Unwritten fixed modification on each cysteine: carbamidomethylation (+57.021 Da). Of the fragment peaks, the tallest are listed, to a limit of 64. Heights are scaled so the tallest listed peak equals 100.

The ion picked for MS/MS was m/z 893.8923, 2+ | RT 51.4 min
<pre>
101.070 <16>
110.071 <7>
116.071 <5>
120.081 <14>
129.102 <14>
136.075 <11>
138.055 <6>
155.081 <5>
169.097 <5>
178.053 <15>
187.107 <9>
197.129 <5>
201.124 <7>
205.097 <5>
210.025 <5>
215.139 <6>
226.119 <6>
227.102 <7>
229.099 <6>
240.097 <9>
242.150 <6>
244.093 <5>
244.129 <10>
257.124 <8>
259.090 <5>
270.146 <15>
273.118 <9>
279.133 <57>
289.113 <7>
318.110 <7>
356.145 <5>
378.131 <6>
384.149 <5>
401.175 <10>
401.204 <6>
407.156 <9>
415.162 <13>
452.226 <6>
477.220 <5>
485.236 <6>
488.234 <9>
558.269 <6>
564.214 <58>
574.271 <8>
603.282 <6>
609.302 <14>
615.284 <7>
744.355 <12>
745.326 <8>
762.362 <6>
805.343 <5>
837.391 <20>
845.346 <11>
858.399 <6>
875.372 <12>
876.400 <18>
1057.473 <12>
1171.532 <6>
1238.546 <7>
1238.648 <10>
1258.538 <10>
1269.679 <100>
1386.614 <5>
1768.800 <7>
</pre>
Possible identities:
* SGQQQSNYGPMKGGSFGG - probable, 90%
PTMs: none; Elemental formula: C74H111N23O27S; Monoisotopic mass: 1785.7740 Da; Precursor error: -2.2 ppm; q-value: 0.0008; Measured neutral mass: 1785.770 Da; Order taken from the database: S1-Q3, Y8-G9, P10-M11, K12-G18
Annotated peaks:
  101.070 imm. Q
  120.081 imm. F
  136.075 imm. Y
  273.118 b3
  384.149 b4-NH3
  401.175 b4
  558.269 internal-PMKGGS
  609.302 y7
  745.326 b15-H2O^2
  837.391 y9
  875.372 b8-H2O
  876.400 y10-H2O
  1057.473 y11
  1171.532 y12
  1258.538 y13
  1386.614 y14

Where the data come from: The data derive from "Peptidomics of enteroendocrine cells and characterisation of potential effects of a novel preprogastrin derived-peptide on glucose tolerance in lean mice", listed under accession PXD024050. The sample under study is from Mus musculus. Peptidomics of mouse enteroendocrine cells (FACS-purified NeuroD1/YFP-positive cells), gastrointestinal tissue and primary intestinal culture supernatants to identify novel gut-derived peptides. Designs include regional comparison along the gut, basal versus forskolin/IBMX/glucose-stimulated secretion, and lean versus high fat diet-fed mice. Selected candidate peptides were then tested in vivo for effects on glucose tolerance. FACS-sorted cells or tissue homogenised in 6 M guanidine HCl, 80% acetonitrile precipitation, HLB µElution SPE, reduction and alkylation; nano-flow LC-MS/MS on Q Exactive Plus, data-dependent acquisition, PEAKS identification. Protease treatment was omitted before the peptides were measured.